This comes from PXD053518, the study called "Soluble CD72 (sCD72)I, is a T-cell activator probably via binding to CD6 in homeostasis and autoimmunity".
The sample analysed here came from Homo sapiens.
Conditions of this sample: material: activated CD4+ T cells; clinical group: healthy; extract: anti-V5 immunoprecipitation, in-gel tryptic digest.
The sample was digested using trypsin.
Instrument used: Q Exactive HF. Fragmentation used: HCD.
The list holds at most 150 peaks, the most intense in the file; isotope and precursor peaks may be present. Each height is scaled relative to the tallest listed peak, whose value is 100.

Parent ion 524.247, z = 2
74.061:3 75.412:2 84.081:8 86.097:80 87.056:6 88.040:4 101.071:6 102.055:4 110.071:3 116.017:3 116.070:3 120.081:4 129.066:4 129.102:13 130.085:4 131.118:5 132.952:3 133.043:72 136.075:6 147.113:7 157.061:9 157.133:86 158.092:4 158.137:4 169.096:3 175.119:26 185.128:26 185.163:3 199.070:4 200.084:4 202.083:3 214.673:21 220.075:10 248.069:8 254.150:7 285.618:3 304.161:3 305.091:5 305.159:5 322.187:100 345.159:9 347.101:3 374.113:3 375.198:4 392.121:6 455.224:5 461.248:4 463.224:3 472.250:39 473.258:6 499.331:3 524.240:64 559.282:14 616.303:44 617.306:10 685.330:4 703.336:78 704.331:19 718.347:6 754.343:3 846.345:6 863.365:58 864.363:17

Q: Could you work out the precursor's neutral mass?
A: Neutral mass: 1046.479 Da; formula: (m/z − 1.00728) × 2.

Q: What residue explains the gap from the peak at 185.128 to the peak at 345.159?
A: Gap 160.031: cysteine (C) with carbamidomethylation, residue mass 160.031.

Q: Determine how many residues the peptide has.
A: The peptide has 10 residues.

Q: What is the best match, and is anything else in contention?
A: ALC[Carbamidomethyl]SGSPAER, 99%

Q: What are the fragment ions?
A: 86.097 is imm. L/I, 102.055 is imm. E, 133.043 is imm. C(cam), 157.133 is a2+, 158.092 is y1-NH3+, 158.137 is a2+ isotope, 169.096 is int(PA), 175.119 is y1+, 185.128 is b2+, 220.075 is int(C[Carbamidomethyl]S-CO), 248.069 is int(C[Carbamidomethyl]S), 304.161 is y2+, 305.091 is int(C[Carbamidomethyl]SG), 345.159 is b3+, 375.198 is y3+, 392.121 is int(C[Carbamidomethyl]SGS), 455.224 is y4-NH3+, 472.250 is y4+, 473.258 is y4+ isotope, 559.282 is y5+, 616.303 is y6+, 617.306 is y6+ isotope, 685.330 is y7-H2O+, 703.336 is y7+, 846.345 is y8-NH3+, 863.365 is y8+, 864.363 is y8+ isotope